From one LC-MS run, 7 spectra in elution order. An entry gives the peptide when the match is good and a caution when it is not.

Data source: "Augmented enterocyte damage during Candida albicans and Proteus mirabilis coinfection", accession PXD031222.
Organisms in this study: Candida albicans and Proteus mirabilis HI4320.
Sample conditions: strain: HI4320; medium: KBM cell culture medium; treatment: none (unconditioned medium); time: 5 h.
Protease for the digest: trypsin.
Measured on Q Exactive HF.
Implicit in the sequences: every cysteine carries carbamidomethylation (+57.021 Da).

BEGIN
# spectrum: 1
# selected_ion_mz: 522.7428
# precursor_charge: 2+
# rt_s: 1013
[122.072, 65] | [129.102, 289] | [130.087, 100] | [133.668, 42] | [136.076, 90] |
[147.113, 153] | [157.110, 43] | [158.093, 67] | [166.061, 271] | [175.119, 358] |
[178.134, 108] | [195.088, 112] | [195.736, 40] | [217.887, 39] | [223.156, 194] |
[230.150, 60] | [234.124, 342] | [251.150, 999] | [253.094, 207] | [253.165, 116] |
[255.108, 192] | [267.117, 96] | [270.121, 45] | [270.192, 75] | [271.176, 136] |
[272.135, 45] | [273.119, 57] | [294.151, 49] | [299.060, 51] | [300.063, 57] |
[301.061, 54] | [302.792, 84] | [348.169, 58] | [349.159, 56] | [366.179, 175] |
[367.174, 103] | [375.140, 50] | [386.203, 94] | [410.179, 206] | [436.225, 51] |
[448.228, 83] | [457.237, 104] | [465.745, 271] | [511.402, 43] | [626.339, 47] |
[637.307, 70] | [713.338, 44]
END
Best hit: no reliable match

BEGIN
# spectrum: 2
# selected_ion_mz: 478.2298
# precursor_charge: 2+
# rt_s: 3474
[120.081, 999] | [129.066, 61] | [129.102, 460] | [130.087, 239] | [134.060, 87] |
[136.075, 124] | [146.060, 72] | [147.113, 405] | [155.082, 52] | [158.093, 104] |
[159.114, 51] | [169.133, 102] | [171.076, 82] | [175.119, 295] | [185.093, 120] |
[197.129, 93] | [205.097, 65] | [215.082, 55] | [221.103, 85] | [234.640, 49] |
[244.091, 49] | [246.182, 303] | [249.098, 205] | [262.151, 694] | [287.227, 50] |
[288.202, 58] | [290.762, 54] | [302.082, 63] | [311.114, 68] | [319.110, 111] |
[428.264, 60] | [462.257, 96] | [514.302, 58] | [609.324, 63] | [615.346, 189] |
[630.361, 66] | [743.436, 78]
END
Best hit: none found

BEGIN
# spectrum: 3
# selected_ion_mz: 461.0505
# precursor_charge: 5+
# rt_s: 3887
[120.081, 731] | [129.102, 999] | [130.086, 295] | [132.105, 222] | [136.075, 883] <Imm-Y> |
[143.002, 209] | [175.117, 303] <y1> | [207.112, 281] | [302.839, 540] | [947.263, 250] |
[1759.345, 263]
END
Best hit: KAPVLYM(ox)RQNINNVNNIQR (confidence 60%)

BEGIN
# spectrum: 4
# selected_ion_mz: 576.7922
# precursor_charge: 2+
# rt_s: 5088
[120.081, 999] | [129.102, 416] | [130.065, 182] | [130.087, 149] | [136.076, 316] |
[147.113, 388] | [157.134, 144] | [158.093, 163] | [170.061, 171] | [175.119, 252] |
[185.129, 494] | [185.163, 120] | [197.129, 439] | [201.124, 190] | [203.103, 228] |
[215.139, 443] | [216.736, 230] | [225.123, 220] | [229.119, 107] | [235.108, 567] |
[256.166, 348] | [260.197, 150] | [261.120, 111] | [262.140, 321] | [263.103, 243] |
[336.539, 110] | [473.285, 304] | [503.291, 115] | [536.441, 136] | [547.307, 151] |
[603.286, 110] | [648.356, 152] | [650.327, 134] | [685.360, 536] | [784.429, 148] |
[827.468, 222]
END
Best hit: unknown

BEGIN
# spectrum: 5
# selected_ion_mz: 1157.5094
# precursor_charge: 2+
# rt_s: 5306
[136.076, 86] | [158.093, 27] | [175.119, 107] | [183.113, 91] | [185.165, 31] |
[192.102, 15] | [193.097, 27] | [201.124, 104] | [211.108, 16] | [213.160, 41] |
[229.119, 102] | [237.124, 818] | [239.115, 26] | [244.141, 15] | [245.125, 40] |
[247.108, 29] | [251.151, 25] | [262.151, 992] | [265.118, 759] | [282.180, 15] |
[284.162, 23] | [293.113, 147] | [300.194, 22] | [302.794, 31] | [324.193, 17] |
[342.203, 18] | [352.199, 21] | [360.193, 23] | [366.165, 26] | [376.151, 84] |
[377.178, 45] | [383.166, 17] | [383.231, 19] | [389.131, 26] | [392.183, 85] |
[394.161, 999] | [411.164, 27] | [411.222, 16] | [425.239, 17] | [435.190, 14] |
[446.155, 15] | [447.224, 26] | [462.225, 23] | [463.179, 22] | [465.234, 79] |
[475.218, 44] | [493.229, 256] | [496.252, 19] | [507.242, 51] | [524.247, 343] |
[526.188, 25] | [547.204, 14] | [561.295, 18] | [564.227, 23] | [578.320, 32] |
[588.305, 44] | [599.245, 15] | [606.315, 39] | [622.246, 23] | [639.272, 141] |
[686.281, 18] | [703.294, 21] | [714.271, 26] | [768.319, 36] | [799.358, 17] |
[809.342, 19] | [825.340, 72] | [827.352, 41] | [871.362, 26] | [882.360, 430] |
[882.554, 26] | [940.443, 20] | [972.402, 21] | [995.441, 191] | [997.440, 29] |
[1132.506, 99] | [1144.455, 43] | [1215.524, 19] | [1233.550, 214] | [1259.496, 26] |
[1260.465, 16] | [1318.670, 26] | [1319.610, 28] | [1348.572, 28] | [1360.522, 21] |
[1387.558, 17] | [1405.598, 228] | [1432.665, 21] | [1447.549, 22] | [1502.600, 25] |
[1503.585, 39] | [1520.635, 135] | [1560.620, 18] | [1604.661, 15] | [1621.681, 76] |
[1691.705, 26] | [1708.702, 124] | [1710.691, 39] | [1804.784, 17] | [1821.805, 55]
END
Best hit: unassigned

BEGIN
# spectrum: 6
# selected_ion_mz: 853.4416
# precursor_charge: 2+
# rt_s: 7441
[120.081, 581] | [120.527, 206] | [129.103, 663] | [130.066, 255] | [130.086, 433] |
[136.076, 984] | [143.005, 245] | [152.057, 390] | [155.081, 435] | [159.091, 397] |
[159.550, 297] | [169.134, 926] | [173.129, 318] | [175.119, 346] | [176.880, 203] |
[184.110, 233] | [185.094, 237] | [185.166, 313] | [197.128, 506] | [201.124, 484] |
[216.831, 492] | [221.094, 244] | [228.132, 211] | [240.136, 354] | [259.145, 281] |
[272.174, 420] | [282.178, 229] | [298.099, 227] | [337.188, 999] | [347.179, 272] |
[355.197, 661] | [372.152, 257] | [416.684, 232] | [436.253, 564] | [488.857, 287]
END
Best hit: unidentified

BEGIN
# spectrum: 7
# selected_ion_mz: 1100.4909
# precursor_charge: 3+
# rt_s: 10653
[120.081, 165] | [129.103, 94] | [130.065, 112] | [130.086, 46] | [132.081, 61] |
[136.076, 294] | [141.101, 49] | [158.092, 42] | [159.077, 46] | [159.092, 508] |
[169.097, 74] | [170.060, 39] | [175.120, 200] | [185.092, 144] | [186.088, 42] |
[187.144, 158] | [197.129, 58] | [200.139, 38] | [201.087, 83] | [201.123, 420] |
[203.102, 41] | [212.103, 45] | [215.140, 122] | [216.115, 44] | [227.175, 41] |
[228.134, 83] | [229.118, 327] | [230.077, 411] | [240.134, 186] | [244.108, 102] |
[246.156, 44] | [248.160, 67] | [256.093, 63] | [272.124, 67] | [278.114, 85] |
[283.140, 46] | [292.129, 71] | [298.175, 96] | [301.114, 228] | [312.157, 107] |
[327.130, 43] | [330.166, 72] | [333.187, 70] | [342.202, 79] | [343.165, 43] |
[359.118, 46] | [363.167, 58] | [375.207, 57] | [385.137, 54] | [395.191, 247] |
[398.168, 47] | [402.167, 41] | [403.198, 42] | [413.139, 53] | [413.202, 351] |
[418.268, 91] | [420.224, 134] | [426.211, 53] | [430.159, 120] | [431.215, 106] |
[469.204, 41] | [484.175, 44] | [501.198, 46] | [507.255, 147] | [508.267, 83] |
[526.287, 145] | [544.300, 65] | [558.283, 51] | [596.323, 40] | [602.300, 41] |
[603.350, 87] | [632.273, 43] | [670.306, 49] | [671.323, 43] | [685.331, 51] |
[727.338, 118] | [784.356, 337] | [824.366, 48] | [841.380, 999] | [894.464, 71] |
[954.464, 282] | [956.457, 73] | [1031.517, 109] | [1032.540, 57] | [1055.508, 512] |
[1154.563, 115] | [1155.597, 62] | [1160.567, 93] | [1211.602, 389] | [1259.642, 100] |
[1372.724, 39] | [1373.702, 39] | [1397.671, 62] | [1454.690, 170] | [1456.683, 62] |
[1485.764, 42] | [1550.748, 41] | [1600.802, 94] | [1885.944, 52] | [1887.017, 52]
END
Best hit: no confident match
Several fragments fit a peptide of similar m/z: DITTLLDNPAAYQATIDLLVEHYQGQGITK (3+), giving 229.118 b2, 248.160 y2, 330.166 b3, 418.268 y4, 431.215 b4, 544.300 b5, 603.350 y6, 894.464 y8, 1160.567 y10, 1259.642 y11, 1372.724 y12